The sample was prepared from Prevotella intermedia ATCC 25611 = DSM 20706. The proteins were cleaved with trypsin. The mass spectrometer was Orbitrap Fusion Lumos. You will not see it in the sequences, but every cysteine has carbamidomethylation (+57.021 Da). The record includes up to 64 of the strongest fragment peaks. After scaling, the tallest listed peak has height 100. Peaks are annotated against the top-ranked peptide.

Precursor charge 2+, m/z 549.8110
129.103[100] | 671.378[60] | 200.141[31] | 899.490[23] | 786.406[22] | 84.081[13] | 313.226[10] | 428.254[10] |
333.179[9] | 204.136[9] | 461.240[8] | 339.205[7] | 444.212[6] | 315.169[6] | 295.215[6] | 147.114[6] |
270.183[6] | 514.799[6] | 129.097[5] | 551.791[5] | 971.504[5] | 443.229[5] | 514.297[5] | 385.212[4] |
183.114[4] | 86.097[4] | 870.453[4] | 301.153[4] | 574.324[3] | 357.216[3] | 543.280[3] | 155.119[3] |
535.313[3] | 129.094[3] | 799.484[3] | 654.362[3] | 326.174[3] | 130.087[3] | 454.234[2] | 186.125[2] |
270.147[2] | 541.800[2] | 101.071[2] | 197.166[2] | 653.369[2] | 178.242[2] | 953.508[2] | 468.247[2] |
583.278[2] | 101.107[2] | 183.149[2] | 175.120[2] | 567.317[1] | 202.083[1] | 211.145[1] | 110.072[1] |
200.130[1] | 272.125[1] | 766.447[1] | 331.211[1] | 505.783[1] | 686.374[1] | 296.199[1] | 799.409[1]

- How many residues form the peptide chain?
  10 residues in total.

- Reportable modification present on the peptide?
  No, nothing to report.

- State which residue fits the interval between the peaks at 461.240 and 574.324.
  The spacing of 113.084 matches leucine or isoleucine (L/I), whose residue mass is 113.084.

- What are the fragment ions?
  147.114: y1
204.136: y2
333.179: y3
461.240: y4
574.324: y5
671.378: y6
786.406: y7
899.490: y8
514.297: y9^2+
200.141: b2
313.226: b3
428.254: b4
766.447: b7
129.103: y1-H2O
130.087: y1-NH3
186.125: y2-H2O
315.169: y3-H2O
443.229: y4-H2O
444.212: y4-NH3
653.369: y6-H2O
505.783: y9-NH3^2+
183.114: b2-NH3
295.215: b3-H2O
296.199: b3-NH3
468.247: b9-NH3^2+
183.149: int PL-CO
211.145: int PL
326.174: int IDP
339.205: int PLQ
357.216: int KID
454.234: int DPLQ
84.081: K-NH3 immonium
86.097: L/I immonium
101.071: Q immonium
101.107: K immonium
514.799: y9^2+ iso1

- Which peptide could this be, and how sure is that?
  AKIDPLQEGK [almost certain]

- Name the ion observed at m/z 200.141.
  The annotation at m/z 200.141 is b2, which stands for the first 2 residues (AK), charge 1+.

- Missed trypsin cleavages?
  1 missed: after K2.

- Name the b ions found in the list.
  b2, b3, b4 and b7.